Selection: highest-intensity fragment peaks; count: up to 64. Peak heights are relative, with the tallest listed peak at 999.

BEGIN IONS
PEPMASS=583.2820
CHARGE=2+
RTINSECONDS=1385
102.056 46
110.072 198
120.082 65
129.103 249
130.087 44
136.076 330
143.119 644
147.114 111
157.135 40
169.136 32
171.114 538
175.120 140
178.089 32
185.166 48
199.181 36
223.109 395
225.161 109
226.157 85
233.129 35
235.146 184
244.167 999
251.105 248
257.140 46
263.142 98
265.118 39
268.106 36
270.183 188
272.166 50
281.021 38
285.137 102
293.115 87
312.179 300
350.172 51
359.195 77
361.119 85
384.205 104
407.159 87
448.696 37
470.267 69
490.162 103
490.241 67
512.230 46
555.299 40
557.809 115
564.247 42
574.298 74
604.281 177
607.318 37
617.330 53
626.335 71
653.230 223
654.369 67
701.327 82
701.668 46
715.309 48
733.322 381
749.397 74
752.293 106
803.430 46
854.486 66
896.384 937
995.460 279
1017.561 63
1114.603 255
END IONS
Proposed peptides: {"GLVYENMDPK": "confident"}
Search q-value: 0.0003 | From protein: ATP synthase subunit a (atpB, A0A1M6HNL8) | Protein positions: 80-89
Ion assignments: 102.056 imm E | 129.103 y1-H2O | 130.087 y1-NH3 | 136.076 imm Y | 143.119 a2 | 147.114 y1 | 171.114 b2 | 226.157 y2-H2O | 235.146 internal-VY-CO | 244.167 y2 | 263.142 internal-VY | 265.118 internal-YE-CO | 270.183 b3 | 293.115 internal-YE | 359.195 y3 | 361.119 internal-NMD | 407.159 internal-YEN | 448.696 y7++ | 490.162 internal-ENMD | 490.241 y4 | 604.281 y5 | 715.309 y6-H2O | 733.322 y6 | 896.384 y7 | 995.460 y8
Probable co-eluting peptide: SYVFHPYSLVKDHR [z=3] - 175.120 y1 | 251.105 b2 | 312.179 y2 | 350.172 b3 | 555.299 y4 | 654.369 y5 | 854.486 y7 | 1017.561 y8 | 1114.603 y9

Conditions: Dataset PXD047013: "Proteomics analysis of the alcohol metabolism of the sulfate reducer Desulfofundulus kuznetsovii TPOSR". Sampled organism(s): Desulfofundulus sp. TPOSR. The proteins underwent trypsin digestion. Instrument: Orbitrap Exploris 480 (fragmentation by HCD).